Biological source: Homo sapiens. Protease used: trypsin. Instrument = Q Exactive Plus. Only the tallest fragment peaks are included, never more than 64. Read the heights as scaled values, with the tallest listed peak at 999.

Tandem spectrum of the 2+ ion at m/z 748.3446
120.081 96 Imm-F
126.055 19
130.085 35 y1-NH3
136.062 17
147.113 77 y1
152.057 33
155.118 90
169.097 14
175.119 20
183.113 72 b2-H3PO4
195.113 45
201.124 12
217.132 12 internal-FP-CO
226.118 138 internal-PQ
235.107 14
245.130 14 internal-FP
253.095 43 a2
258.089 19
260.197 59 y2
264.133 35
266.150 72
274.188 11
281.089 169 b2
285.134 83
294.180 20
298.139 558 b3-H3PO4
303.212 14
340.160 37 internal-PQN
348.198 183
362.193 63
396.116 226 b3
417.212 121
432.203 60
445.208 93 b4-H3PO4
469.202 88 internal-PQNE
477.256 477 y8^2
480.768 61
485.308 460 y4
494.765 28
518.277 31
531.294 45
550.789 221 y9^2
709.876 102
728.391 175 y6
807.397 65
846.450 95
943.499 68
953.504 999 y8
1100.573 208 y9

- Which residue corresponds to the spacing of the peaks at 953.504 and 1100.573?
  Here the gap is 147.069, a match for phenylalanine (F) with its residue mass of 147.068.

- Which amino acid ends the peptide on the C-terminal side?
  It is lysine (K).

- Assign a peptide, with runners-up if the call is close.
  S[Phospho]LDFPQNEPQIK
Match confidence: firm, 99%
Also possible: none close

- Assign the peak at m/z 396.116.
  m/z 396.116 = b3; the first 3 residues (SLD), charge 1+.